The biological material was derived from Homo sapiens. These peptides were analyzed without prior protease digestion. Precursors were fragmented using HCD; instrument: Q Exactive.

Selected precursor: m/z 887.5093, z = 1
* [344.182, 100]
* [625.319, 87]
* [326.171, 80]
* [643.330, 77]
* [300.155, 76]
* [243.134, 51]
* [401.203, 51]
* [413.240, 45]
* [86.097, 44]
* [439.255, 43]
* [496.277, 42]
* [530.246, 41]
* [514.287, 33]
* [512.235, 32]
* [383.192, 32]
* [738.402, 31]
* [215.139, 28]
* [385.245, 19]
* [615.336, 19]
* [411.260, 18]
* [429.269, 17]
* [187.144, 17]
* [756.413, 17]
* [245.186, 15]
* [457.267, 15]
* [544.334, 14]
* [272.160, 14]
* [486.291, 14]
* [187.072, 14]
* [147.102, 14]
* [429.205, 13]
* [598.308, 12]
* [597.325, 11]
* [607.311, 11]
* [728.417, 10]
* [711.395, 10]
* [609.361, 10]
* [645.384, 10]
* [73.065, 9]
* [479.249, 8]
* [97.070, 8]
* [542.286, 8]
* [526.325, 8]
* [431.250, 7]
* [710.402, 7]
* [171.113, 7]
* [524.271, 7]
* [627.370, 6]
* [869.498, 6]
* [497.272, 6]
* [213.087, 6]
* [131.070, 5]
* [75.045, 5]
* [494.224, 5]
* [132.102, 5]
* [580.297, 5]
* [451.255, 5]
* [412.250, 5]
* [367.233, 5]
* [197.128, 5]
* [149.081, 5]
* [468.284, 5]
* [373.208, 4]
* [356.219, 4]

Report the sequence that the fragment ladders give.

Taking the precursor at m/z 887.5093 with its charge of 1+, we get a neutral mass of 886.502 Da.

Here is the y series, read from the C-terminus and starting from water plus a proton (19.018):
y1 132.102: +113.084 = L/I
y2 245.186: +113.084 = L/I
y ion 431.250: +186.064 = tentatively W, or A + D, or E + G, order unknown
y ion 544.334: +113.084 = L/I
y ion 645.384: +101.050 = T
Delta mass, final y ion to intact peptide (MH+): 242.13 = tentatively E + L/I, or K + N, order unknown

We read the b series from the N-terminus, starting from a proton (1.007):
b2 243.134: +242.127 = tentatively E + L/I, or K + N, order unknown
b3 344.182: +101.048 = T
b4 457.267: +113.085 = L/I
b5 514.287: +57.020 = G
b6 643.330: +129.043 = E
b7 756.413: +113.083 = L/I
What remains between the final b ion and the whole peptide (MH+, less water)? 113.09 = L/I

Together the steps give [242.127]TLGELL, with each open stretch written as its mass. Any L could be I.

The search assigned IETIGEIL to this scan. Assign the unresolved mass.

- IE: calculated 242.127, observed 242.127
Its calculated mass is 886.501 Da, and the precursor gives 886.502.

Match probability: 99%
Fragment annotation:
86.097,imm L/I
132.102,y1
171.113,IG internal
187.072,GE internal
215.139,a2
243.134,b2
245.186,y2
272.160,TIG internal
300.155,IGE internal
344.182,b3
356.219,y3-H2O
401.203,ETIG internal
413.240,y4-H2O
429.269,a4
431.250,y4
439.255,b4-H2O
457.267,b4
486.291,a5
496.277,b5-H2O
514.287,b5
526.325,y5-H2O
544.334,y5
615.336,a6
625.319,b6-H2O
627.370,y6-H2O
643.330,b6
645.384,y6
728.417,a7
738.402,b7-H2O
756.413,b7
869.498,precursor-H2O